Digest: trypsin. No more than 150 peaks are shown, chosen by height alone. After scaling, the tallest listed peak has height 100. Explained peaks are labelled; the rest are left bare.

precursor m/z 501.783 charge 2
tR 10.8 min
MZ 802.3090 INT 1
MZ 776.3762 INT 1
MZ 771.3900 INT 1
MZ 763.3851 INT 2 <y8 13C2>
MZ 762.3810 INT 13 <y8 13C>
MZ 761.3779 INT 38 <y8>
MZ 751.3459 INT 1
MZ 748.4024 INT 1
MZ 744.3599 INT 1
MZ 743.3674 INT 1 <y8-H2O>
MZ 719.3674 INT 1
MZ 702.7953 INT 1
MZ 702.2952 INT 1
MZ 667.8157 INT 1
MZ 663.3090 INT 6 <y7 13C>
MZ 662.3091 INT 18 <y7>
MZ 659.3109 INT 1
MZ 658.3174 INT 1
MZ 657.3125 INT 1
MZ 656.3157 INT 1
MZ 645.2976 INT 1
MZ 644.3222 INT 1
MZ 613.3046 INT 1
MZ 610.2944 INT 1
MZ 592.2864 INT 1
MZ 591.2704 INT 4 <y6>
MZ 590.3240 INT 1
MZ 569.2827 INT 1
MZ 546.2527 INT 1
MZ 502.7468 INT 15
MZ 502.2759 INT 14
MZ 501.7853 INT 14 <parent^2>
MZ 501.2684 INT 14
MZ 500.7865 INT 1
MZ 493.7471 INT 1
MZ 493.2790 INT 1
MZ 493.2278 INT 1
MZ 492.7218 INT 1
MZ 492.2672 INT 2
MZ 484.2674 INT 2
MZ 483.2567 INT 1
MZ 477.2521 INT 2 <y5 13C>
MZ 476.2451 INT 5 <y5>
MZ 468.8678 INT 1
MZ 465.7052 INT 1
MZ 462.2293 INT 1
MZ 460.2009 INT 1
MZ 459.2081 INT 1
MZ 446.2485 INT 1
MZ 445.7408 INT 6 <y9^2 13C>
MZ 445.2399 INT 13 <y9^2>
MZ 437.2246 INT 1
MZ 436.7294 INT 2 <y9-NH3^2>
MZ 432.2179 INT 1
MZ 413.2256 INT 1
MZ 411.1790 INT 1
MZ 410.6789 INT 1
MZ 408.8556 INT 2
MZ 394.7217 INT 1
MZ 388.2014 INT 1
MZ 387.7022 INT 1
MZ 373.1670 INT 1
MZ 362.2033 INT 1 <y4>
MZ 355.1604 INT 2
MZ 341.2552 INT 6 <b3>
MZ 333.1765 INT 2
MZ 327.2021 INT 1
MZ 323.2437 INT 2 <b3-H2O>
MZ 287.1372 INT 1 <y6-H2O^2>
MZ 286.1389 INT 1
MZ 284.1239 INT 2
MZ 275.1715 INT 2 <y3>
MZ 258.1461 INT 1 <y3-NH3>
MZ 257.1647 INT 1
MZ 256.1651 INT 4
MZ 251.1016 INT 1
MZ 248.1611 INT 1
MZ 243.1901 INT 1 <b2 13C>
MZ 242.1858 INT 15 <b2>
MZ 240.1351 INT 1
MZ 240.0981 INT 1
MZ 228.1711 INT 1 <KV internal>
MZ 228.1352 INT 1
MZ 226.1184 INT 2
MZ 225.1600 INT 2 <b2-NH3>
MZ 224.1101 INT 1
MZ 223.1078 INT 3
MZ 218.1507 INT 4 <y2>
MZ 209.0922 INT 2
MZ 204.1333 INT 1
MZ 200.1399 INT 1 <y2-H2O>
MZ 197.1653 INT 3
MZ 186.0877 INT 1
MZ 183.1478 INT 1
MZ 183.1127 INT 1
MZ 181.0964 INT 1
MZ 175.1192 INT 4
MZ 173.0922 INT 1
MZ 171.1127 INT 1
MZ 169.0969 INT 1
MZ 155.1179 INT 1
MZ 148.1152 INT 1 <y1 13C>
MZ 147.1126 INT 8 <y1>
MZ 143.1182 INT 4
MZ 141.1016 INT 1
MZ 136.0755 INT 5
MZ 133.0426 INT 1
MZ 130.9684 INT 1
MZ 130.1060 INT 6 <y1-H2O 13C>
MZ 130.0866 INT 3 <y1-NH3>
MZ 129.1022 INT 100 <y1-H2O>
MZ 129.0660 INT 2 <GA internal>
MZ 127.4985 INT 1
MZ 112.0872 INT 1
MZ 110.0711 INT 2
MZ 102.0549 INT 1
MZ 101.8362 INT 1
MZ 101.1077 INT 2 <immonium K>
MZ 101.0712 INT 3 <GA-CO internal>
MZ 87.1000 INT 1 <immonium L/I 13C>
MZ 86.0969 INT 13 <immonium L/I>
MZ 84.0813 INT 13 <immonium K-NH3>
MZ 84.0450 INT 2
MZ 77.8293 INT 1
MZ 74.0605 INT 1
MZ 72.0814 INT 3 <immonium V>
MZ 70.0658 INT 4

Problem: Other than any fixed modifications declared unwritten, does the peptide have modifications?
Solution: Modifications to report: none.

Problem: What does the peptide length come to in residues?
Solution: It contains 10 residues.

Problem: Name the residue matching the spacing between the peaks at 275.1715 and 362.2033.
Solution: With a residue mass of 87.0320, serine (S) matches the gap of 87.0318.

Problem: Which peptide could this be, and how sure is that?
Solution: LKVADNSGAK
How sure: firm, 99%
Further peaks fit a co-eluting peptide: GLDKDEQEKETGR, charge 3, m/z 502.25; its peaks: b2 171.1127, y1 175.1192, b3 286.1389, y4 462.2293, y5 590.3240, y6 719.3674